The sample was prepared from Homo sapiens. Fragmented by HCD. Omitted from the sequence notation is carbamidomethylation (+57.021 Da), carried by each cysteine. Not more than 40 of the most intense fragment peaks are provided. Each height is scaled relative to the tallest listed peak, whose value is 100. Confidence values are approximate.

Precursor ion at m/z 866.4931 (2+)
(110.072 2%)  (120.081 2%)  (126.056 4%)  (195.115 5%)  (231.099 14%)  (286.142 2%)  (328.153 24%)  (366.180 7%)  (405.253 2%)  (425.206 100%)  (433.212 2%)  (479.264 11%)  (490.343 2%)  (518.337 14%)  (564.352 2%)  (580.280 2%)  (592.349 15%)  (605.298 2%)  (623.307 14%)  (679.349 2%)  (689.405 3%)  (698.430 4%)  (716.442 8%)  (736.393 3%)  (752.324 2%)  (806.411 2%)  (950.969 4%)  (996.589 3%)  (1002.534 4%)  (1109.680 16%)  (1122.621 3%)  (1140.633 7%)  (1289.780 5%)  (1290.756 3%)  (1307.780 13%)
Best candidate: DLHILPPPLIPTPPPD
Conf.: confident
Chemical formula: C83H130N18O22
Mass error: +6.3 ppm
Measured neutral mass: 1730.972 Da
Order not shown by the fragments: D1-H3, P7-L9, P11-T12, P15-D16
Fragment matches:
(110.072 2%) [imm. H]  (120.081 2%) [?]  (126.056 4%) [?]  (195.115 5%) [PP internal]  (231.099 14%) [y2]  (286.142 2%) [?]  (328.153 24%) [y3]  (366.180 7%) [b3]  (405.253 2%) [LPPP internal]  (425.206 100%) [y4]  (433.212 2%) [?]  (479.264 11%) [b4]  (490.343 2%) [?]  (518.337 14%) [PPPLI internal]  (564.352 2%) [a5]  (580.280 2%) [?]  (592.349 15%) [b5]  (605.298 2%) [y6-H2O]  (623.307 14%) [y6]  (679.349 2%) [?]  (689.405 3%) [b6]  (698.430 4%) [?]  (716.442 8%) [?]  (736.393 3%) [y7]  (752.324 2%) [?]  (806.411 2%) [?]  (950.969 4%) [?]  (996.589 3%) [b9]  (1002.534 4%) [?]  (1109.680 16%) [b10]  (1122.621 3%) [y11-H2O]  (1140.633 7%) [y11]  (1289.780 5%) [b12-H2O]  (1290.756 3%) [?]  (1307.780 13%) [b12]